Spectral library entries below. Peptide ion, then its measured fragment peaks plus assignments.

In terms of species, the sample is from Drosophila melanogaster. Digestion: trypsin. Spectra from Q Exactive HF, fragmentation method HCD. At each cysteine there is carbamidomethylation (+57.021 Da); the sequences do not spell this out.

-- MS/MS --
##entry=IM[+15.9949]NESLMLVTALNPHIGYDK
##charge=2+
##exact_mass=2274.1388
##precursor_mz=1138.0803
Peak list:
829.422 [100] = y7 / 1228.633 [88] = y11 / 1327.701 [59] = y12 / 1440.788 [54] = y13 / 1571.829 [42] = y14 / 1127.583 [36] = y10 / 482.223 [33] = y4 / 595.310 [28] = y5 / 1056.549 [28] = y9 / 261.127 [25] = b2 /
180.102 [24] / 732.368 [24] = y6 / 943.462 [23] = y8 / 391.128 [21] = internal-M[+15.9949]NE / 504.213 [18] = b4 / 1771.936 [15] = y16 / 1684.917 [14] = y15 / 375.171 [13] = b3 / 835.358 [13] = b7 / 846.487 [12] /
704.336 [12] = b6 / 591.242 [12] = b5 / 244.096 [11] / 818.334 [11] = b7-17 / 262.085 [10] = internal-M[+15.9949]N / 747.414 [10] / 235.118 [10] = internal-PH / 573.232 [10] = b5-18 / 722.286 [9] / 733.382 [9] /
811.409 [9] = y7-18 / 948.458 [9] = b8 / 683.315 [8] = internal-PHIGYD / 686.316 [8] = b6-18 / 556.208 [8] / 426.200 [8] / 313.114 [8] / 926.440 [7] = y8-17 / 2016.015 [7] = y18 M+1 / 1705.718 [7] /
1211.605 [7] = y11-17 / 1310.671 [7] = y12-17 / 687.310 [7] = b6-17 / 754.360 [7] / 771.372 [6] = b7-64 / 817.370 [6] = b7-18 / 262.137 [6] = y2 / 1230.626 [6] / 1423.746 [6] = y13-17 / 1329.690 [6] /
688.337 [6] / 931.425 [6] = b8-17 / 2015.009 [4] = y18 / 1309.669 [4] / 574.222 [4] = b5-17 / 1047.524 [4] = b9 / 1515.810 [4] / 634.328 [4] / 1704.038 [4] / 676.332 [4] = a6 /
1082.535 [4] / 1704.485 [4] / 445.245 [4] = internal-SLML / 640.327 [4] = b6-64
Confidence in the match: 99%

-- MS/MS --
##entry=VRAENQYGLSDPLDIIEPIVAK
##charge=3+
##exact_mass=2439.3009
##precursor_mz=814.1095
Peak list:
1233.587 [100] = b11 / 527.355 [58] = y5 / 997.594 [53] = y9 / 326.172 [48] = internal-DPL / 918.446 [45] = b8 / 769.485 [44] = y7 / 183.149 [34] = internal-PL-28 / 698.359 [29] = b6 / 1207.730 [28] = y11 / 656.397 [27] = y6 /
861.420 [25] = b7 / 882.572 [22] = y8 / 211.144 [21] = internal-PL / 1031.530 [18] = b9 / 1118.568 [16] = b10 / 218.151 [15] = y2 / 317.219 [15] = y3 / 1003.533 [13] = a9 / 310.212 [12] = internal-PIV / 439.259 [11] = internal-PLDI /
1110.687 [11] = y10 / 604.368 [11] = y11^2 / 1558.739 [10] = b14 / 441.198 [10] = internal-DPLD / 638.383 [10] = y6-18 / 1103.492 [9] / 833.423 [8] = a7 / 681.372 [8] / 201.123 [8] = y2-17 / 411.258 [8] /
570.301 [8] = b5 / 456.255 [8] = b4 / 418.311 [7] / 1322.745 [7] = y12 / 1409.756 [7] / 243.133 [7] = internal-IE / 1215.562 [6] = b11-18 / 552.337 [6] = internal-PLDII / 1410.815 [6] / 1090.560 [6] = a10 /
1672.943 [4] / 1102.493 [4] / 229.117 [3] = internal-LD / 373.171 [3] = internal-GLSD / 670.363 [3] = a6 / 381.250 [3] = internal-PIVA / 1276.637 [3] / 706.441 [3] / 1111.675 [3] / 641.310 [3] /
431.212 [3] = b7^2 / 527.268 [3] / 340.185 [3] = internal-IEP / 215.138 [3] = internal-IE-28 / 471.242 [3] = internal-DIIE / 597.341 [3] / 437.212 [3] / 451.213 [3] = b8-17^2 / 1443.709 [3] = b13 / 1106.538 [3] /
175.118 [3] / 355.160 [2] / 1560.712 [2] / 1100.557 [2] = b10-18
Confidence in the match: 99%

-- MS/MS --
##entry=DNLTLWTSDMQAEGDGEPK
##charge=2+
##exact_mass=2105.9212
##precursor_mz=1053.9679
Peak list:
1364.565 [100] = y13 / 426.198 [98] = b4-18 / 1550.650 [77] = y14 / 230.077 [70] = b2 / 219.873 [65] / 1263.517 [65] = y12 / 244.165 [54] = y2 / 219.899 [51] / 602.281 [42] = y6 / 343.162 [37] = b3 /
539.285 [37] = b5-18 / 1298.658 [36] / 430.230 [35] = y4 / 409.171 [33] / 802.361 [33] = y8 / 1061.456 [31] = y10 / 1663.730 [31] = y15 / 444.210 [29] = b4 / 1021.989 [29] / 1176.484 [29] = y11 /
262.150 [24] / 1021.504 [20] / 175.118 [12] / 522.253 [12] / 427.192 [11] / 731.320 [10] = y7 / 408.186 [10] / 159.092 [9] = W immonium / 726.351 [9] = b6-17 / 557.290 [9] = b5 /
511.289 [9] / 1121.415 [9] / 930.413 [9] = y9 / 1532.627 [8] = y14-18 / 223.109 [8] / 226.155 [8] = y2-18 / 215.139 [8] = internal-LT / 743.374 [8] = b6 / 311.173 [8] / 380.145 [8] /
187.144 [8] = internal-LT-28 / 1349.654 [7] / 391.166 [7] / 300.170 [7] = internal-LW / 574.828 [7] / 197.129 [7] = internal-LT-18 / 680.337 [7] / 213.086 [7] / 185.165 [6] / 2015.556 [6] /
202.080 [6] = a2 / 708.330 [6] / 737.868 [6] / 900.210 [6] / 161.156 [6] / 368.969 [6] / 213.052 [5] = b2-17 / 219.856 [5] / 150.653 [5]
Confidence in the match: 99%

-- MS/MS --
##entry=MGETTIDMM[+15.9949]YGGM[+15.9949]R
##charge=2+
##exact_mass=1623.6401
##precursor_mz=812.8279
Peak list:
928.366 [100] = y8-64 / 992.365 [69] = y8 / 864.364 [49] / 219.871 [45] / 1041.448 [41] = y9-64 / 189.069 [39] = b2 / 318.112 [37] = b3 / 1142.497 [35] = y10-64 / 1105.449 [28] = y9 / 1206.499 [24] = y10 /
877.338 [23] = y7 / 1078.490 [23] / 749.336 [23] / 977.457 [23] / 599.258 [23] = y5 / 288.119 [22] = internal-GET / 258.160 [21] / 484.185 [19] / 682.295 [18] = y6-64 / 746.297 [18] = y6 /
270.107 [17] = internal-GET-18 / 286.154 [17] / 1243.536 [16] / 187.071 [16] / 502.195 [15] = b5-18 / 535.262 [15] = y5-64 / 1179.544 [15] / 372.197 [14] = y4-64 / 436.195 [14] = y4 / 1170.455 [14] /
185.092 [13] / 371.154 [13] / 213.087 [10] / 203.102 [7] / 353.145 [7] / 419.158 [7] = b4 / 1341.562 [6] / 290.116 [6] = a3 / 690.326 [6] / 1269.537 [6] /
379.177 [6] = y3 / 175.120 [5] = y1 / 401.149 [5] = b4-18 / 161.074 [5] = a2 / 755.326 [5] / 618.306 [5] / 1308.533 [4] / 187.144 [4] / 978.439 [4] / 255.078 [4] /
357.189 [4] / 298.176 [4] / 597.259 [4] / 1429.580 [4] / 553.231 [4] = y9^2 / 998.413 [4] / 215.085 [4] / 615.277 [4] = b6-18 / 241.134 [3] / 467.148 [3] /
159.092 [3] / 1181.530 [3] / 164.748 [3] / 274.444 [3]
Confidence in the match: 98%

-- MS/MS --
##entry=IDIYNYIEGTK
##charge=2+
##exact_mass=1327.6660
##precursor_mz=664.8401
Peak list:
987.479 [100] = y8 / 229.118 [87] = b2 / 201.123 [74] = a2 / 824.418 [73] = y7 / 136.076 [70] = Y immonium / 120.081 [70] / 710.373 [46] = y6 / 434.224 [44] = y4 / 1215.593 [42] = y10 / 249.160 [39] = internal-IY-28 /
1100.558 [39] = y9 / 305.182 [37] = y3 / 147.113 [36] = y1 / 129.103 [34] = y1-18 / 183.113 [33] / 825.411 [31] / 547.310 [30] = y5 / 278.115 [30] = internal-YN / 441.176 [21] = internal-YNY / 130.086 [19] = y1-17 /
207.112 [18] / 110.071 [17] / 416.209 [17] = y4-18 / 342.200 [17] = b3 / 277.154 [16] = internal-IY / 296.197 [14] / 1101.578 [13] / 391.197 [9] = internal-IYN / 235.107 [8] / 421.722 [7] /
807.387 [7] = y7-17 / 392.182 [7] = internal-DIY / 199.180 [7] / 294.181 [7] / 878.495 [6] / 421.567 [6] / 126.212 [5] / 243.133 [5] = internal-IE / 669.278 [5] / 783.925 [5] /
154.249 [5] / 1127.622 [5] / 162.091 [5] / 506.214 [5] / 274.259 [5] / 759.995 [5] / 347.161 [5] / 828.462 [5] / 413.177 [5] / 391.993 [5] /
119.491 [5] / 175.120 [4] / 136.066 [4] / 134.901 [4] / 421.652 [4] / 246.124 [4] / 172.071 [4] / 329.883 [4] / 202.124 [4] = a2 M+1 / 771.449 [4] /
154.019 [4] / 152.800 [4] / 157.134 [4] / 244.091 [4]
Confidence in the match: 99%

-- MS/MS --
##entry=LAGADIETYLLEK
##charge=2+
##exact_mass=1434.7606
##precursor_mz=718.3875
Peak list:
157.134 [100] = a2 / 185.129 [82] = b2 / 242.150 [70] = b3 / 895.477 [68] = y7 / 218.582 [64] / 1251.650 [62] = y11 / 1123.588 [45] = y9 / 766.433 [39] = y6 / 1008.562 [29] = y8 / 389.240 [28] = y3 /
502.323 [25] = y4 / 244.093 [24] = internal-GAD / 315.128 [22] = internal-AGAD / 665.388 [21] = y5 / 428.214 [19] = b5 / 258.145 [19] = y2-18 / 1322.681 [19] = y12 / 285.191 [18] / 147.113 [17] = y1 / 276.155 [16] = y2 /
201.123 [14] = internal-DI-28 / 620.325 [13] / 129.066 [13] = internal-AG / 400.216 [13] = a5 / 129.102 [12] = y1-18 / 604.260 [12] / 1194.623 [10] = y10 / 329.180 [10] / 378.202 [10] = internal-TYL / 200.103 [7] = internal-AGA /
863.420 [6] / 877.471 [6] = y7-18 / 382.206 [6] / 136.075 [6] = Y immonium / 602.318 [6] / 410.205 [6] = b5-18 / 735.356 [5] / 101.071 [5] = internal-AG-28 / 357.177 [5] = internal-GADI / 845.408 [5] /
418.741 [5] / 489.233 [5] / 130.087 [5] = y1-17 / 186.129 [5] / 302.762 [4] / 383.194 [4] / 243.132 [4] = internal-IE / 732.321 [4] / 197.129 [4] / 215.138 [4] = internal-IE-28 /
394.160 [4] = internal-ETY / 878.460 [4] = y7-17 / 376.151 [4] = internal-ETY-18 / 229.118 [4] = internal-DI / 441.200 [4] / 185.111 [4] / 617.303 [4] / 1125.582 [3] / 1063.562 [3] / 743.530 [3] /
1295.093 [3] / 507.248 [3] = internal-IETY / 1343.349 [3] / 154.348 [3]
Confidence in the match: 99%